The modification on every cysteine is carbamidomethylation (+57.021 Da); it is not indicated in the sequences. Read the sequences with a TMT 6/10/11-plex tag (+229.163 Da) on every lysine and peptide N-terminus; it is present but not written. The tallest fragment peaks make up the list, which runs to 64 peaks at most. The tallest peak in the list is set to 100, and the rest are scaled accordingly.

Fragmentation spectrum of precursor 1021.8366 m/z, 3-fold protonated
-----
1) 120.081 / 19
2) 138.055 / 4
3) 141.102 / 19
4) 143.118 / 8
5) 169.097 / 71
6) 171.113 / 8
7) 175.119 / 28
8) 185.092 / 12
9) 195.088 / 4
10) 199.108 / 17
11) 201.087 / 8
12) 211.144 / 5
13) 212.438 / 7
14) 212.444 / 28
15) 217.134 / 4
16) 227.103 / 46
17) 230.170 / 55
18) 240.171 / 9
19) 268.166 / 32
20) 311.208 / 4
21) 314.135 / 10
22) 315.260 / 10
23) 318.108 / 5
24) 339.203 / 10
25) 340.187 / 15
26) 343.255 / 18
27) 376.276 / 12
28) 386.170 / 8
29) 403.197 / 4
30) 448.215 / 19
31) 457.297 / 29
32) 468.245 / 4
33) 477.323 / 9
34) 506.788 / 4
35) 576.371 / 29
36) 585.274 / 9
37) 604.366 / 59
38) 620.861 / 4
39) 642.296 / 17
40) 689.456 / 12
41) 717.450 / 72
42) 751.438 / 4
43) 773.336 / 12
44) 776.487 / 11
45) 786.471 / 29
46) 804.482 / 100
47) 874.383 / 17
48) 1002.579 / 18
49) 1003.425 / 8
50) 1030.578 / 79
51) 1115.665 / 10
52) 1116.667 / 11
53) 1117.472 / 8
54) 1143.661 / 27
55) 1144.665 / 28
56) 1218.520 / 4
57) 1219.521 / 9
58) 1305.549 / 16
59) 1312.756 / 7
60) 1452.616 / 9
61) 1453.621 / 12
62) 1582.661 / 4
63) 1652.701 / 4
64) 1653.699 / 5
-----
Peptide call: LNFLSPELPAVAEFSTNETMGHSADR with an M+1 precursor
Confidence in the match: 0.40
Alternatives: something else, probability 0.60
Peak identities: y(1) at 175.119; y(4) at 448.215; y(5) at 585.274; y(6) at 642.296; y(7) at 773.336; y(8) at 874.383; y(9) at 1003.425; y(10) at 1117.472; y(11) at 1218.520; y(12) at 1305.549; y(13) at 1452.616; y(15) at 1652.701; b(1) at 343.255; b(2) at 457.297; b(3) at 604.366; b(4) at 717.450; b(5) at 804.482; b(7) at 1030.578; b(8) at 1143.661; b(5)-H2O at 786.471; a(1) at 315.260; a(3) at 576.371; a(4) at 689.456; a(5) at 776.487; a(7) at 1002.579; a(8) at 1115.665; int. PA-CO at 141.102; int. AV-CO at 143.118; int. PA at 169.097; int. AV at 171.113; int. SP at 185.092; int. GH at 195.088; int. PE-CO at 199.108; int. AE at 201.087; int. LP at 211.144; int. PE at 227.103; int. PAV at 268.166; int. SPE at 314.135; int. PAVA at 339.203; int. PEL at 340.187; int. PAVAE at 468.245; Imm-F at 120.081; whole tag at 230.170; a(8) 13C at 1116.667; b(8) 13C at 1144.665; y(11) 13C at 1219.521; y(13) 13C at 1453.621; y(15) 13C at 1653.699

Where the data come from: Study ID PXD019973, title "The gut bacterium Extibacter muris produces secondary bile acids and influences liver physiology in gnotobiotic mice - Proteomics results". The sample originates from Mus musculus. The sample: material: liver. Proteins were subjected to digestion with trypsin. Mass spectrometer: Q Exactive HF.